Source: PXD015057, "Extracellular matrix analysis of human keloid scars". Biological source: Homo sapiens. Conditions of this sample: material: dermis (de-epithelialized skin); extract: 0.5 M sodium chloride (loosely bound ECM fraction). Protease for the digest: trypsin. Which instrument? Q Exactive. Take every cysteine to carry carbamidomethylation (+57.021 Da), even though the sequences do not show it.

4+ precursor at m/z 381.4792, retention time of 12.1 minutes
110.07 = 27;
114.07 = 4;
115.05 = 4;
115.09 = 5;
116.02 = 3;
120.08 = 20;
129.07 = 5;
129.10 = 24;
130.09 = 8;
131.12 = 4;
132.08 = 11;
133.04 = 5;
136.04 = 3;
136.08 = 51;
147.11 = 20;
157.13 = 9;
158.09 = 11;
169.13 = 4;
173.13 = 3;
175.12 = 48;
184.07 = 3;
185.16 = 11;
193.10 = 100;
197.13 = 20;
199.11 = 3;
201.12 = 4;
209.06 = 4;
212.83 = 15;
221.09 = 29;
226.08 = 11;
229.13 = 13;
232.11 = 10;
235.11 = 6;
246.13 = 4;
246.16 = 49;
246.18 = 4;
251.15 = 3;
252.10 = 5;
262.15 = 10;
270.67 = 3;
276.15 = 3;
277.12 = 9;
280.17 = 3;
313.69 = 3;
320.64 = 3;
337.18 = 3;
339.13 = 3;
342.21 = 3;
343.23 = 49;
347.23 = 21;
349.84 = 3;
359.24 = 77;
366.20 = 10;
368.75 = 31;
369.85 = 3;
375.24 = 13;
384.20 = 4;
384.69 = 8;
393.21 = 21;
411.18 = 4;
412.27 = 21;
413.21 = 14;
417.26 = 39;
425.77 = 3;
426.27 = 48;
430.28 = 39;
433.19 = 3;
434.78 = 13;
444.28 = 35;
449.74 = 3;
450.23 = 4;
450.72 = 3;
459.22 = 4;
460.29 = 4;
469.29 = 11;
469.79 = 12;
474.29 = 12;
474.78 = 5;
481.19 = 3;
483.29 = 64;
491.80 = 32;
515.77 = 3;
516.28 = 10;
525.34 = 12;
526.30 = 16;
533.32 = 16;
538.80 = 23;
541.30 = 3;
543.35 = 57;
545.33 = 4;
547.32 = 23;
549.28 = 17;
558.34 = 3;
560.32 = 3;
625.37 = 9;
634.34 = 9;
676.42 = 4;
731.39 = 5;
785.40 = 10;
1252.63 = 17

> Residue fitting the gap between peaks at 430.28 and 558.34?
Gap 128.06: glutamine (Q), residue mass 128.06.

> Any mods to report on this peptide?
No.

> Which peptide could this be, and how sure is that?
#1 RRPLLGASNQALAR | high

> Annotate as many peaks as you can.
y1 at 175.12, y2 at 246.16, y3 at 359.24, y4 at 430.28, y5 at 558.34, b6^2 at 347.23, b8^2 at 426.27, b9^2 at 483.29, b10^2 at 547.32, y1-NH3 at 158.09, y2-NH3 at 229.13, y3-NH3 at 342.21, y4-H2O at 412.27, b6-NH3 at 676.42, b8-H2O^2 at 417.26, b10-NH3^2 at 538.80

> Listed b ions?
b6, b8, b9 and b10.

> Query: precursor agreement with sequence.
That is an error of +1.6 ppm, since the calculated m/z is 381.4786.

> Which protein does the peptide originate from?
Eosinophil peroxidase (EPX, P11678), residues 156 to 169.

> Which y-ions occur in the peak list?
y1, y2, y3, y4 and y5.